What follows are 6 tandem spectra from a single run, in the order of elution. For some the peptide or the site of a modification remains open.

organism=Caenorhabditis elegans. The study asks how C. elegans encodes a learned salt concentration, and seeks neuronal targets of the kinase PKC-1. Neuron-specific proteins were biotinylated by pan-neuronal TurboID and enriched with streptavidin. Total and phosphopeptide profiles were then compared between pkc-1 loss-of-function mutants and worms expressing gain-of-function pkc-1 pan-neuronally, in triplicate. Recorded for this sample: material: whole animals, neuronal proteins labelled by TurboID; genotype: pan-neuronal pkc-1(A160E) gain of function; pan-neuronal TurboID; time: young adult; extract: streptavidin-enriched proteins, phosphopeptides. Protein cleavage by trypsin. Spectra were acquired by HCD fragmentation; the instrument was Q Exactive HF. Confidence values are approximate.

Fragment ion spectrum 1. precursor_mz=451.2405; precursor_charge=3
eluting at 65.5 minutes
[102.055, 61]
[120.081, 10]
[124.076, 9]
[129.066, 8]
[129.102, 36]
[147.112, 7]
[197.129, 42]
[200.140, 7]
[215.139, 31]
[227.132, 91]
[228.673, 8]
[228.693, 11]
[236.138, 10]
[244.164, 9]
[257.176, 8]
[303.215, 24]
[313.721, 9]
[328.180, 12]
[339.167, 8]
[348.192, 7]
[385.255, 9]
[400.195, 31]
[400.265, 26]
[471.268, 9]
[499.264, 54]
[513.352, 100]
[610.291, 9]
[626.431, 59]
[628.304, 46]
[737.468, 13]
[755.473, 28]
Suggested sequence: RSSS(ph)VEIIRPK
Estimated confidence: toss-up
Could also be: RSS(ph)SVEIIRPK (long shot); RS(ph)SSVEIIRPK (long shot)
Localization is not certain.
Protein match: Phosphoinositide phospholipase C (plc-1, A0A4V6M3C0)
Peak identities (first sequence): 147.112 [y1], 244.164 [y2], 400.265 [y3], 513.352 [y4], 257.176 [y4²⁺], 626.431 [y5], 313.721 [y5²⁺], 755.473 [y6], 129.102 [y1-H2O], 737.468 [y6-H2O], 400.195 [b4-H3PO4], 499.264 [b5-H3PO4], 628.304 [b6-H3PO4], 102.055 [Imm-E]

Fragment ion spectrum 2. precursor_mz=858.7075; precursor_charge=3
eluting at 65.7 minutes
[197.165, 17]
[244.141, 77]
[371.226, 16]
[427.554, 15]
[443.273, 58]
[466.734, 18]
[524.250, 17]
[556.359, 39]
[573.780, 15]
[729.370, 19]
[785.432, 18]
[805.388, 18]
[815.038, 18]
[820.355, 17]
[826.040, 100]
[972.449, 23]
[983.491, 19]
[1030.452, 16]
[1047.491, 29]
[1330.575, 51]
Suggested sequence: KLEETQNENEDVDM(ox)NDIAKS(ph)R
Estimated confidence: near certain
Could also be: none
Formula: C99H165N30O46PS | Calculated mass: 2573.0953 Da | Error: +2.1 ppm | Protein match: LNS2/PITP domain-containing protein (lpin-1, Q9XXT5) | Residues whose order the peaks leave open: K1-E3, E4-Q6, N7-E8, N9-D11, V12-D13, M14-R21
Peak identities: 1030.452 [y8], 371.226 [b3], 729.370 [b6], 972.449 [b8], 1330.575 [b11], 244.141 [y2-H3PO4], 443.273 [y4-H3PO4], 556.359 [y5-H3PO4], 785.432 [y7-H3PO4], 466.734 [y8-H3PO4²⁺], 1047.491 [y9-H3PO4], 524.250 [y9-H3PO4²⁺], 573.780 [y10-H3PO4²⁺], 826.040 [parent-H3PO4³⁺]

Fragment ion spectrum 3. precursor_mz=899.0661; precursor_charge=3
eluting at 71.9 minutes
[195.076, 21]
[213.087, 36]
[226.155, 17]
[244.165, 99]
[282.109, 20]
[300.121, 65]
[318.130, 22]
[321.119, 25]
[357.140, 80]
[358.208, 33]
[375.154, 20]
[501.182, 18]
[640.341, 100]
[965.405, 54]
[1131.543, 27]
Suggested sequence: (ac)-STSGSGGGNTPDLSKENVASS(ph)PNANPK
Estimated confidence: toss-up
Could also be: (ac)-STSGSGGGNTPDLSKENVAS(ph)SPNANPK (long shot)
Localization is not certain.
Peak identities (first sequence): 244.165 [y2], 358.208 [y3], 640.341 [y6], 965.405 [y9], 318.130 [b3], 375.154 [b4], 226.155 [y2-H2O], 213.087 [b2-H2O], 300.121 [b3-H2O], 357.140 [b4-H2O]

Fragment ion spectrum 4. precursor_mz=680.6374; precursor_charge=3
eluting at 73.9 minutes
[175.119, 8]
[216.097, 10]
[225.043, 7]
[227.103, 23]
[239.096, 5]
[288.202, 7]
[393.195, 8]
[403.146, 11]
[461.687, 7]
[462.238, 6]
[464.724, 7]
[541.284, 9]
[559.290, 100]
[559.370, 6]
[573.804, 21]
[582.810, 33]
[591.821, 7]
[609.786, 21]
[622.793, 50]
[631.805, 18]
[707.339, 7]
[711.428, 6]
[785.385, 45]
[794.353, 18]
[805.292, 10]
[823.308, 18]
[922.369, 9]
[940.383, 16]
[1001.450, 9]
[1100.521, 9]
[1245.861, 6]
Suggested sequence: KDSGAQS(ph)SVVTDPEPPMSK
Estimated confidence: toss-up
Could also be: KDS(ph)GAQSSVVTDPEPPMSK (toss-up); KDSGAQSS(ph)VVTDPEPPMSK (long shot)
Localization is not certain.
Protein match: Transmembrane protein 131 homolog (tmem-131, Q18264)
Peak identities (first sequence): 462.238 [y4], 559.290 [y5], 785.385 [y7], 393.195 [y7²⁺], 1001.450 [y9], 1100.521 [y10], 940.383 [b9], 541.284 [y5-H2O], 227.103 [b2-NH3], 823.308 [b8-H2O], 922.369 [b9-H2O], 461.687 [b9-H2O²⁺], 216.097 [int. SGA]

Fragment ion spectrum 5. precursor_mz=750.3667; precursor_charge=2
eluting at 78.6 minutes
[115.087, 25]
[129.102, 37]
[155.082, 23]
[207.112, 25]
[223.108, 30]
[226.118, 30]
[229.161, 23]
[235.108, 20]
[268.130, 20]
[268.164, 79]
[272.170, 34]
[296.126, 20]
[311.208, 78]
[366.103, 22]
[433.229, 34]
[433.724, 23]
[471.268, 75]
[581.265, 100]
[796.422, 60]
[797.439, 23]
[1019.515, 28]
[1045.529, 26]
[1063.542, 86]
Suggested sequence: LGPAPTS(ph)PIDAQPR
Estimated confidence: very likely
Could also be: none
Formula: C62H103N18O23P | Calculated mass: 1498.7181 Da | Error: +0.5 ppm | Protein match: Expressed conserved protein (CELE_M01H9.3, Q95ZL3) | Residues whose order the peaks leave open: L1-P3, P5-S7, P8-D10, A11-Q12, P13-R14
Peak identities: 272.170 [y2], 471.268 [y4], 796.422 [y7], 581.265 [y10²⁺], 268.164 [b3], 433.229 [y8-H3PO4²⁺], 1063.542 [y10-H3PO4], 155.082 [int. GP], 226.118 [int. QP], 366.103 [int. PTS(ph)]

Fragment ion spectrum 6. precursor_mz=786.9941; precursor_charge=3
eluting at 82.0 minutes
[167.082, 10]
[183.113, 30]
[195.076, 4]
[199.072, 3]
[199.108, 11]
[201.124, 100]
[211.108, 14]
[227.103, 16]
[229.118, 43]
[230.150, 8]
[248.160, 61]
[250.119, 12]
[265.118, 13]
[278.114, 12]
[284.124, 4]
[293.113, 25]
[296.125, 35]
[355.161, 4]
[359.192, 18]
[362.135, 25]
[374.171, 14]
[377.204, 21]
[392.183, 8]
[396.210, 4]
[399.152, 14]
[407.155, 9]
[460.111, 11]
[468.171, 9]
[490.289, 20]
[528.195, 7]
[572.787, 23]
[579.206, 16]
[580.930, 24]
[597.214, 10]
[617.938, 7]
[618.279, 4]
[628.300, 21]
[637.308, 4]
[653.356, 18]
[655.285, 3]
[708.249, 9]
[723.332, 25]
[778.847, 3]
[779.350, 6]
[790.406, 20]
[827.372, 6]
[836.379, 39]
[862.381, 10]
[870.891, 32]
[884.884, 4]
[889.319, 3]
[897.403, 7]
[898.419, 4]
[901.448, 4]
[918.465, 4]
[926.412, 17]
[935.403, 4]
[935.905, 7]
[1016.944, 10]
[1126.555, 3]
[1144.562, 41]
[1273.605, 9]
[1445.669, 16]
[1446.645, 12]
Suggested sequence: EVYES(ph)PEGDEPEQHYIETK
Estimated confidence: near certain
Could also be: none
Formula: C99H144N23O42P | Calculated mass: 2357.9577 Da | Error: +1.2 ppm | Protein match: AO13 ankyrin (unc-44, Q17343) | Residues whose order the peaks leave open: E1-V2, E4-S5, P6-E7, G8-D9, P11-E12, T18-K19
Peak identities: 248.160 [y2], 377.204 [y3], 490.289 [y4], 653.356 [y5], 790.406 [y6], 918.465 [y7], 1144.562 [y9], 572.787 [y9²⁺], 1273.605 [y10], 637.308 [y10²⁺], 1445.669 [y12], 723.332 [y12²⁺], 836.379 [y14²⁺], 229.118 [b2], 392.183 [b3], 230.150 [y2-H2O], 359.192 [y3-H2O], 901.448 [y7-NH3], 1126.555 [y9-H2O], 628.300 [y10-H2O²⁺], 778.847 [y13-H2O²⁺], 779.350 [y13-NH3²⁺], 827.372 [y14-H2O²⁺], 870.891 [y15-H3PO4²⁺], 935.403 [y16-H3PO4²⁺], 1016.944 [y17-H3PO4²⁺], 211.108 [b2-H2O], 374.171 [b3-H2O], 201.124 [a2], 199.108 [int. PE-CO], 227.103 [int. PE], 265.118 [int. YE-CO], 284.124 [int. PEG], 293.113 [int. YE], 355.161 [int. PEQ], 399.152 [int. PEGD], 460.111 [int. YES(ph)], 528.195 [int. PEGDE], 655.285 [int. PEQHY], 935.905 [y16-H3PO4²⁺+i]